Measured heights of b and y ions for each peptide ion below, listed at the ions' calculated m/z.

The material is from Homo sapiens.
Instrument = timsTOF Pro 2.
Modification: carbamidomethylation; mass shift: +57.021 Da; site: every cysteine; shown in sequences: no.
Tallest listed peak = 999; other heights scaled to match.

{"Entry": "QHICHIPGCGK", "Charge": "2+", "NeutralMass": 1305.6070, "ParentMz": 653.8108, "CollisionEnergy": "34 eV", "peak_list": [[364.165, 704, "y3"], [421.186, 474, "y4"], [518.239, 723, "y5"], [539.240, 730, "b4"], [789.382, 147, "b6"], [928.413, 999, "y8"]]}

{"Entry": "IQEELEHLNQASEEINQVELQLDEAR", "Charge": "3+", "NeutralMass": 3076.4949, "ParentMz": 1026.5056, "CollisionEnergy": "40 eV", "peak_list": [[490.226, 778, "y4"], [603.310, 704, "y5"], [617.807, 762, "b10++"], [696.841, 473, "b12++"], [714.378, 458, "y12++"], [731.368, 337, "y6"], [761.363, 815, "b13++"], [825.884, 547, "b14++"], [844.452, 379, "y7"], [882.426, 778, "b15++"], [939.447, 510, "b16++"], [973.495, 620, "y8"], [992.505, 505, "b8"], [1003.477, 825, "b17++"], [1072.563, 410, "y9"], [1117.532, 999, "b19++"], [1174.074, 599, "b20++"], [1200.622, 442, "y10"], [1234.606, 689, "b10"], [1238.104, 368, "b21++"], [1314.665, 174, "y11"], [1650.761, 294, "b14"]]}

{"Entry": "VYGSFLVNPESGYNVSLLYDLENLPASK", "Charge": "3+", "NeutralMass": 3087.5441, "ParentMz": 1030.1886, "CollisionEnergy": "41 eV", "peak_list": [[305.182, 893, "y3"], [402.235, 999, "y4"], [554.261, 884, "b5"], [575.293, 354, "y10++"], [629.362, 495, "y6"], [758.404, 327, "y7"], [766.413, 628, "b7"], [781.427, 424, "y14++"], [871.488, 469, "y8"], [880.456, 734, "b8"], [986.515, 840, "y9"], [1106.552, 884, "b10"], [1149.579, 699, "y10"], [1193.584, 610, "b11"], [1262.663, 398, "y11"]]}

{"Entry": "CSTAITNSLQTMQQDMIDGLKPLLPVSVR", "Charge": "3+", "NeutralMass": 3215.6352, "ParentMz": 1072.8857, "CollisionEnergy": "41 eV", "peak_list": [[533.239, 552, "b5"], [634.286, 657, "b6"], [703.940, 999, "y13++"], [783.509, 999, "y7"], [880.561, 798, "y8"], [948.445, 473, "b9"], [955.032, 456, "y17++"], [1071.077, 973, "y19++"], [1076.504, 464, "b10"], [1135.106, 631, "y20++"], [1274.116, 815, "b23++"], [1342.709, 596, "y24++"], [1399.251, 579, "y25++"], [1434.770, 403, "y26++"]]}

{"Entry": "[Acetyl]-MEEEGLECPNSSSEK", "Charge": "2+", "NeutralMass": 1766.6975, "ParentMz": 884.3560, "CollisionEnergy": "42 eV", "peak_list": [[432.144, 404, "b3"], [450.219, 609, "y4"], [618.208, 460, "b5"], [731.292, 460, "b6"], [748.347, 999, "y7"], [908.378, 559, "y8"], [1037.420, 446, "y9"], [1150.505, 751, "y10"], [1207.526, 631, "y11"], [1336.568, 354, "y12"]]}

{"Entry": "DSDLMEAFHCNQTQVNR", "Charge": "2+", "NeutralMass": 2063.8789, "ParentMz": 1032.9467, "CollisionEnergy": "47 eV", "peak_list": [[431.177, 429, "b4"], [516.289, 753, "y4"], [617.337, 591, "y5"], [745.395, 915, "y6"], [762.297, 718, "b7"], [909.366, 556, "b8"], [1019.469, 999, "y8"], [1046.425, 232, "b9"], [1156.528, 535, "y9"], [1303.596, 774, "y10"]]}

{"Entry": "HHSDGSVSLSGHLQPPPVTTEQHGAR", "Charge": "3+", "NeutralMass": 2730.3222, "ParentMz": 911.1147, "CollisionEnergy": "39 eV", "peak_list": [[275.125, 426, "b2"], [303.178, 472, "y3"], [568.295, 614, "y5"], [601.271, 548, "b12++"], [645.333, 451, "y12++"], [657.813, 999, "b13++"], [720.306, 304, "b7"], [721.842, 603, "b14++"], [798.385, 365, "y7"], [807.338, 583, "b8"], [899.433, 817, "y8"], [1128.080, 558, "y22++"], [1192.607, 309, "y11"], [1229.109, 568, "y24++"], [1289.660, 568, "y12"], [1297.639, 791, "y25++"], [1442.677, 370, "b14"]]}

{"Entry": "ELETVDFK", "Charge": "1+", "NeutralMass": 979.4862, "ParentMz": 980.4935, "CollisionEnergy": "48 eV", "peak_list": [[409.208, 773, "y3"], [473.224, 858, "b4"], [508.277, 999, "y4"], [572.293, 434, "b5"], [687.320, 820, "b6"], [738.367, 650, "y6"]]}

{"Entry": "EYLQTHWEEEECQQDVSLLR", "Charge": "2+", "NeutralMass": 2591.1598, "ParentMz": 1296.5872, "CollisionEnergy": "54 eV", "peak_list": [[293.113, 839, "b2"], [587.388, 679, "y5"], [635.304, 490, "b5"], [958.442, 390, "b7"], [958.532, 999, "y8"], [1474.612, 769, "b11"]]}

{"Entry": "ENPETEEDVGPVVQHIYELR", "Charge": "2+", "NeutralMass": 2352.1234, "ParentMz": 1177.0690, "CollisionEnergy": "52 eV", "peak_list": [[571.236, 999, "b5"], [580.309, 496, "y4"], [693.393, 76, "y5"], [700.278, 968, "b6"], [830.452, 229, "y6"], [944.348, 785, "b8"], [958.510, 595, "y7"], [1057.579, 153, "y8"], [1253.700, 549, "y10"], [1310.722, 610, "y11"]]}

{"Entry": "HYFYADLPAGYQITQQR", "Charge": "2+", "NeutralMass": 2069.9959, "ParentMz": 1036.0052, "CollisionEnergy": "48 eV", "peak_list": [[301.130, 829, "b2"], [431.236, 596, "y3"], [532.284, 604, "y4"], [682.298, 581, "b5"], [797.325, 558, "b6"], [910.409, 573, "b7"], [1064.548, 287, "y9"], [1161.601, 999, "y10"], [1274.685, 341, "y11"]]}

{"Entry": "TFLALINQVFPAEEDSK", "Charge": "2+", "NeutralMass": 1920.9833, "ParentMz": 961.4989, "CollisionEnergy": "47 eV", "peak_list": [[234.145, 340, "y2"], [349.172, 890, "y3"], [362.207, 387, "b3"], [433.245, 999, "b4"], [478.214, 221, "y4"], [546.329, 336, "b5"], [607.257, 391, "y5"], [659.413, 676, "b6"], [678.294, 241, "y6"], [773.456, 177, "b7"], [775.347, 384, "y7"], [901.514, 292, "b8"], [922.415, 598, "y8"], [1000.583, 320, "b9"], [1021.484, 486, "y9"], [1147.651, 245, "b10"], [1149.542, 139, "y10"], [1263.585, 306, "y11"], [1376.669, 177, "y12"], [1489.753, 248, "y13"], [1560.790, 204, "y14"]]}

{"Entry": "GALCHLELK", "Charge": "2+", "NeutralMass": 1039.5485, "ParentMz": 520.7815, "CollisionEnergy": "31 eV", "peak_list": [[260.197, 618, "y2"], [389.239, 553, "y3"], [502.324, 231, "y4"], [539.240, 612, "b5"], [639.382, 269, "y5"], [652.324, 999, "b6"], [781.366, 457, "b7"], [799.413, 414, "y6"], [894.450, 274, "b8"], [912.497, 505, "y7"]]}

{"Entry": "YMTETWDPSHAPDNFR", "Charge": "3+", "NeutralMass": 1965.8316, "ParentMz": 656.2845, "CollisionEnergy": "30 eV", "peak_list": [[520.749, 120, "y9++"], [551.257, 234, "y4"], [648.310, 512, "y5"], [719.347, 398, "y6"], [786.347, 468, "y13++"], [836.871, 759, "y14++"], [856.406, 221, "y7"], [902.391, 999, "y15++"], [943.438, 183, "y8"], [1040.491, 386, "y9"], [1155.518, 398, "y10"]]}